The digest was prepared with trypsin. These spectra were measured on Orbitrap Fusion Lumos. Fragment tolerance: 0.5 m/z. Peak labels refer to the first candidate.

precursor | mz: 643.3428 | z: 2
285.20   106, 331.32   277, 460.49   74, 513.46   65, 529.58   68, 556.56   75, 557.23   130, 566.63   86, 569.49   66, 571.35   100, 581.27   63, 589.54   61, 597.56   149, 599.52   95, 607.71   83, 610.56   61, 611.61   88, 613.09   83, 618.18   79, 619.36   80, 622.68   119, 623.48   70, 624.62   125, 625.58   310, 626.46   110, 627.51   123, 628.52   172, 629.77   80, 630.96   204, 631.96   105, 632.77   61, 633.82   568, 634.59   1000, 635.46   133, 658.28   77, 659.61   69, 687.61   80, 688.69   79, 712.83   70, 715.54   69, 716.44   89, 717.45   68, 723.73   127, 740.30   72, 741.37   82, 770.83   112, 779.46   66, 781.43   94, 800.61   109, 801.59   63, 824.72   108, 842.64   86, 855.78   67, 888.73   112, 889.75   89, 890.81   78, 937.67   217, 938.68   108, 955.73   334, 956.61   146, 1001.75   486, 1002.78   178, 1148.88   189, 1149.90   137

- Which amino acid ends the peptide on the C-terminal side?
  Lysine, K.

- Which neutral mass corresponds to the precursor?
  It is 1284.671 Da, since (m/z − 1.00728) × 2 gives that value.

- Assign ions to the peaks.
  331.32 (y3 +PSK) | 888.73 (y8) | 1001.75 (y9 +I) | 1148.88 (y10 +F) | 285.20 (b2 +HF) | 513.46 (b4 +ID) | 628.52 (b5 +D) | 842.64 (b7 +IT) | 955.73 (b8 +I) | 610.56 (b5-H2O) | 937.67 (b8-H2O) | 634.59 (precursor-H2O++) | 938.68 (b8-H2O 13C) | 956.61 (b8 13C) | 1002.78 (y9 13C) | 1149.90 (y10 13C)

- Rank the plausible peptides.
  1) HFIDDITIPSK | very high, 99%

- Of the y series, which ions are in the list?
  y3, y8, y9 and y10.

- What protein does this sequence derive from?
  isoleucine--tRNA ligase (SELMODRAFT_269269, D8SVT8), residues 515 to 525.

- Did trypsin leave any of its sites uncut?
  Zero missed sites.